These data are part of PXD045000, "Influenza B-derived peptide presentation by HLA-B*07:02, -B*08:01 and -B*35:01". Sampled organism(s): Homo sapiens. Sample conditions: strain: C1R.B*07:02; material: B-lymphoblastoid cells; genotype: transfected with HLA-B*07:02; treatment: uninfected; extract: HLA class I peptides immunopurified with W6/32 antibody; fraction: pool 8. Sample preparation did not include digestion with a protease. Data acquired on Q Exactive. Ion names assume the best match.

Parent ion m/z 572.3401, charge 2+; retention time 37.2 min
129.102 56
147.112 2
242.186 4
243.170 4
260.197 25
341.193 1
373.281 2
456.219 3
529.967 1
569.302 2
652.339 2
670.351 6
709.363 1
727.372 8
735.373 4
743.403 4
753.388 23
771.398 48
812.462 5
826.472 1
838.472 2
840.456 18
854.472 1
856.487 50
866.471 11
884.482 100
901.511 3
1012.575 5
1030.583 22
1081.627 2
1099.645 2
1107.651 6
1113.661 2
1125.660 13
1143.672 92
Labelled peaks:
y2-H2O	242.186
y2-NH3	243.170
y2	260.197
b3	341.193
y3	373.281
b4	456.219
b5	569.302
b6-H2O	652.339
b6	670.351
a7	743.403
b7-H2O	753.388
b7	771.398
a8	856.487
b8-H2O	866.471
b8	884.482
b9	1012.575
precursor	1143.672
Candidate: SPRDITTIKL - almost certain, 99%
Chemical formula: C50H90N14O16
Monoisotopic mass: 1142.6659 Da
Intensity explained: 72%
Protein: Peroxisomal biogenesis factor 3 (PEX3, P56589)
Neutral mass: 1142.666 Da